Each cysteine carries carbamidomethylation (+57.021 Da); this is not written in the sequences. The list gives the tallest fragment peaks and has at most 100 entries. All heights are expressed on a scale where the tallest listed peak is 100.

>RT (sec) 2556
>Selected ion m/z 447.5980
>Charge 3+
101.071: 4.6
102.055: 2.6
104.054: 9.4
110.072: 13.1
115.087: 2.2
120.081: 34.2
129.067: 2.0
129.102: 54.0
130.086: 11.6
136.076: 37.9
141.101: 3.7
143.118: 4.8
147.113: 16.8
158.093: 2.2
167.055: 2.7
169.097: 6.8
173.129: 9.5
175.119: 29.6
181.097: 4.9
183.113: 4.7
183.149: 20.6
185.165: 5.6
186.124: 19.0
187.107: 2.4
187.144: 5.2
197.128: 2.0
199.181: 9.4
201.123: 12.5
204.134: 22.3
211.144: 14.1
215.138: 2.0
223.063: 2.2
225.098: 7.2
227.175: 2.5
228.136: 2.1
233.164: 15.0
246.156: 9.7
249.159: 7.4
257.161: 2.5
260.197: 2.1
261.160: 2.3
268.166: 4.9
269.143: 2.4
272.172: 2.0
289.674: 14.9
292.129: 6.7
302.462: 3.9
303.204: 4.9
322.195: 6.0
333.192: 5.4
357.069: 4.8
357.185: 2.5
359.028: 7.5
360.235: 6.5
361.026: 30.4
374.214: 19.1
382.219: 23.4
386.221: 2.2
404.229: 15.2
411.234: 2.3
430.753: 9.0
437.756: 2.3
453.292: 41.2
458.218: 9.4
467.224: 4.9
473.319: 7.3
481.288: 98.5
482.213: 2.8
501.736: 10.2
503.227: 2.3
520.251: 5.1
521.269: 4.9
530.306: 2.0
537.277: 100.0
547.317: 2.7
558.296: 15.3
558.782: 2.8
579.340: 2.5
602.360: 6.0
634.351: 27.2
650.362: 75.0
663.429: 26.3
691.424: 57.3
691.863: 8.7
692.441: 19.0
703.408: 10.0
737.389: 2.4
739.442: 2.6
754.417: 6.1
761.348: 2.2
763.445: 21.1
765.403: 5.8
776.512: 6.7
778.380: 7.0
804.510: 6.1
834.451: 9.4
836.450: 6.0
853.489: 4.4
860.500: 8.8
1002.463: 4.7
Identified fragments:
y1 175.119
y2 246.156
y3 374.214
y4 537.277
y4++ 269.143
y5 650.362
y6 763.445
y7 860.500
y7++ 430.753
b4 382.219
b5 481.288
b6++ 289.674
b7 691.424
b8 804.510
y1-NH3 158.093
y3-NH3 357.185
y4-NH3 520.251
a5 453.292
a7 663.429
a8 776.512
internal AG 129.067
internal PA-CO 141.101
internal PA 169.097
internal PL-CO 183.149
internal VP 197.128
internal LI-CO 199.181
internal PL 211.144
internal LI 227.175
internal AGV 228.136
internal YQ 292.129
immonium Q 101.071
immonium Y 136.076
Top candidate: RPAGVPLIYQAR
Match confidence: 99%
Other possibilities: none
Modified residues: none
Elemental formula: C61H101N19O15
Precursor mass error: -0.2 ppm
Intensity explained: 54%
Organism: Nasonia vitripennis

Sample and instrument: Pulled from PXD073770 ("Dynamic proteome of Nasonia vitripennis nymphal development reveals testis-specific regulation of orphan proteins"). Organism of origin: Nasonia vitripennis. Digestion protease: trypsin. What were the spectra measured on? Q Exactive HF.